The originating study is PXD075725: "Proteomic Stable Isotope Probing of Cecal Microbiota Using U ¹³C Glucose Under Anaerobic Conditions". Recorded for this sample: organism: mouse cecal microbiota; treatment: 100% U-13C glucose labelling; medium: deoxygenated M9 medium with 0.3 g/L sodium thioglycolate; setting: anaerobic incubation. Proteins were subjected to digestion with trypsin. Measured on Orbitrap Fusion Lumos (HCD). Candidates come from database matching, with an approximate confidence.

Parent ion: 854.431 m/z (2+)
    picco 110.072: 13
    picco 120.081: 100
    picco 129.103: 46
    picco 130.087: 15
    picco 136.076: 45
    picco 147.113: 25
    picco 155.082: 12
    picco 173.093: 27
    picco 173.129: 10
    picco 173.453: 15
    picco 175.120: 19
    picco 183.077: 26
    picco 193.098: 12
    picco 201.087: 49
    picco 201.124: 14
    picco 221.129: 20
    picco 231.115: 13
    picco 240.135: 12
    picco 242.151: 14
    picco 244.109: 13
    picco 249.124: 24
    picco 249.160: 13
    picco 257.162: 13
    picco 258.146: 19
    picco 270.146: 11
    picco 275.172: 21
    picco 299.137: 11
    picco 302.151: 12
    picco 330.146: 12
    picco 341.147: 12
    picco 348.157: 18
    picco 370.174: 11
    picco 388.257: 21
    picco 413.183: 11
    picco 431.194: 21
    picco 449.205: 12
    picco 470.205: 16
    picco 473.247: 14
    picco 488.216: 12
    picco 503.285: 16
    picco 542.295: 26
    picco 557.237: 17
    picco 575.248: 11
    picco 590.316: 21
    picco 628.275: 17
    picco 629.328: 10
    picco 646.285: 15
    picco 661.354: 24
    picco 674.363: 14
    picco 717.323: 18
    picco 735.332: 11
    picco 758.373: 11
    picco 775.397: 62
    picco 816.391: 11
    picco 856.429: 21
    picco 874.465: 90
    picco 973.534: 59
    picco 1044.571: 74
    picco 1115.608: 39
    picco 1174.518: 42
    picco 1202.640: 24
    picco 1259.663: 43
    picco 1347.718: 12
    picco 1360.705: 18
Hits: {"EAFTGSAAVVNASDIQK": "99%"}
Modified residues: none
Molecular formula: C73H118N20O27
Matched intensity: 71%
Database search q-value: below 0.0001
Measured neutral mass: 1706.847 Da
Residues the ladder does not order: E1-A2
Fragment ions:
120.081,imm(F)
874.465,y8
1044.571,y10
775.397,y7
973.534,y9
201.087,b2
129.103,y1-H2O
1259.663,y13
1115.608,y11
173.093,a2
183.077,b2-H2O
147.113,y1
1202.640,y12
661.354,y6
249.124,int FT
275.172,y2
388.257,y3
431.194,b4-H2O
590.316,y5
221.129,int FT-CO
258.146,y2-NH3
717.323,b8-H2O
1360.705,y14
348.157,b3
503.285,y4
646.285,b7-H2O
130.087,y1-NH3
242.151,int IQ
231.115,int FT-H2O
257.162,y2-H2O
449.205,b4
488.216,b5-H2O
330.146,b3-H2O
575.248,b6-H2O
735.332,b8
816.391,b9-H2O
758.373,y7-NH3